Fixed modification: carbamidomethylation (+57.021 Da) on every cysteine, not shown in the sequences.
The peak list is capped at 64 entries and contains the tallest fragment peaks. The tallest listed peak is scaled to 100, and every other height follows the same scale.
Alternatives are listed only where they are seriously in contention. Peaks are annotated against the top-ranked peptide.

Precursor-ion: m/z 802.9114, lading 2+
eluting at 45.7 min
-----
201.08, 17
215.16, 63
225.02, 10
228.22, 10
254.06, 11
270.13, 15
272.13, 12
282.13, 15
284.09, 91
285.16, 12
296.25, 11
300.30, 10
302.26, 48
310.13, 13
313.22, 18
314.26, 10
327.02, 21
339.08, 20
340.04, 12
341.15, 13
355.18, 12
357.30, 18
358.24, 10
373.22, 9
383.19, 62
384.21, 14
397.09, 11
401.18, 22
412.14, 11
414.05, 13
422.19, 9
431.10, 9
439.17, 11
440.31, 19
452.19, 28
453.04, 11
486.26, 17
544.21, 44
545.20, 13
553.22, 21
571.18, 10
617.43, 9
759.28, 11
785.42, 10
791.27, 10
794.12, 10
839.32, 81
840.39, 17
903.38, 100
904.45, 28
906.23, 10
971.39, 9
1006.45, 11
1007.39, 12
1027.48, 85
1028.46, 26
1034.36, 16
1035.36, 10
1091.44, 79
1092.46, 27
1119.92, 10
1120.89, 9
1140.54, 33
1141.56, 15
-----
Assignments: 215.16 b2; 284.09 b3-H2O; 302.26 b3; 373.22 a4; 383.19 b4-H2O; 384.21 b4-H2O 13C; 401.18 b4; 431.10 y4; 452.19 y8^2; 486.26 a5; 544.21 y5; 545.20 y5 13C; 553.22 b6-H2O; 571.18 b6; 794.12 precursor-H2O^2; 903.38 y8; 904.45 y8 13C; 1034.36 y9; 1035.36 y9 13C; 1091.44 y10; 1092.46 y10 13C
Proposed sequence: TISVIGMPM(+15.99)DLGQAR
P(correct): 0.99
Bond coverage: 8 of 14 | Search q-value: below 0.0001 | From protein: Arginase (rocF, P39138) | Position in protein: 4-18 | Organism: Bacillus subtilis

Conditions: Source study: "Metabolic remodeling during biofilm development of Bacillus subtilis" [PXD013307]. This one is from Bacillus subtilis subsp. subtilis NCIB 3610 = ATCC 6051 = DSM 10. Protease: trypsin. Frag. method: HCD. The fragment scans are low resolution (about ±0.5 m/z).